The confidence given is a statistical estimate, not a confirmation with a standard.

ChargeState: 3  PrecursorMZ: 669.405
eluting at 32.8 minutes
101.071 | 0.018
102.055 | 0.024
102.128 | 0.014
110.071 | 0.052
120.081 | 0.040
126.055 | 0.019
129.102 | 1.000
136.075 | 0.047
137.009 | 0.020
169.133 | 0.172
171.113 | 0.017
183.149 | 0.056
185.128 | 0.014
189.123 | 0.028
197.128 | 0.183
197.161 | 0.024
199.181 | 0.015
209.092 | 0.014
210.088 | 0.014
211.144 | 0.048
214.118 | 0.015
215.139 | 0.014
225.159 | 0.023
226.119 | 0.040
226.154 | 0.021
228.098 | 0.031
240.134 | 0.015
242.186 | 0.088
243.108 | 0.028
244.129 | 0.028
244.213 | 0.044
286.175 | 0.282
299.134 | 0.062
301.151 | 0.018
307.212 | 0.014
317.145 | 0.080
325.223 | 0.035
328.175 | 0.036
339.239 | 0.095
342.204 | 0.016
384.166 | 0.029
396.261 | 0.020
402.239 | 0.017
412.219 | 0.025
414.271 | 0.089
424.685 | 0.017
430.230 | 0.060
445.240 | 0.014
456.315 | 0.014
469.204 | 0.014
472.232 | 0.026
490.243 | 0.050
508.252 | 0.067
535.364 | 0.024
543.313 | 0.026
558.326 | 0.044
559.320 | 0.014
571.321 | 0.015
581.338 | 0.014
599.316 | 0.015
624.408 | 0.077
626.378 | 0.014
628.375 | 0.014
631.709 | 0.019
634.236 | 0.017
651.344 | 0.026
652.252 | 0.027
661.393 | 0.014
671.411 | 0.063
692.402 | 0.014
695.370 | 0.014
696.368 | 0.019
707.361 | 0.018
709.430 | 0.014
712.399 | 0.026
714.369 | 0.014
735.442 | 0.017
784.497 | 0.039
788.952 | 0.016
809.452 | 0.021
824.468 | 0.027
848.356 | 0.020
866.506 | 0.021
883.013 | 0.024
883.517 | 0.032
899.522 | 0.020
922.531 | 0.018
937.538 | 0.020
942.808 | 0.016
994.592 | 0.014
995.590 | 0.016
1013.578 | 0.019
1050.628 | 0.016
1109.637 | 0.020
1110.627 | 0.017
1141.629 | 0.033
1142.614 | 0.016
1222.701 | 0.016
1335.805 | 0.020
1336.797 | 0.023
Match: LKGSTAILLDKNQPIKPVA (confident)
PTMs: none; Molecular formula: C91H160N24O26; Calculated monoisotopic mass: 2005.1936 Da; Intensity explained: 28%; Bonds covered: 12 of 18; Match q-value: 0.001; Neutral mass: 2005.193 Da; Residues whose order the peaks leave open: G3-A6, N12-Q13, P14-I15, V18-A19
Fragment annotation: Imm-Q = 101.071, y2-18 = 171.113, y2 = 189.123, b2-17 = 225.159, b2 = 242.186, y3 = 286.175, int GSTA = 317.145, int KPV = 325.223, int PIK = 339.239, int LLD = 342.204, y4-18 = 396.261, y4 = 414.271, b6 = 558.326, y6 = 624.408, y18^3 = 631.709, b7 = 671.411, y7-17 = 735.442, b8 = 784.497, y8 = 866.506, y17^2 = 883.013, y17^2 iso1 = 883.517, y9 = 994.592, b10-17 = 995.590, y10 = 1109.637, y11 = 1222.701, y12 = 1335.805

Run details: Organism of origin: Diaphorina citri. The peptides were analyzed without enzymatic digestion. MS instrument: Orbitrap Fusion Lumos.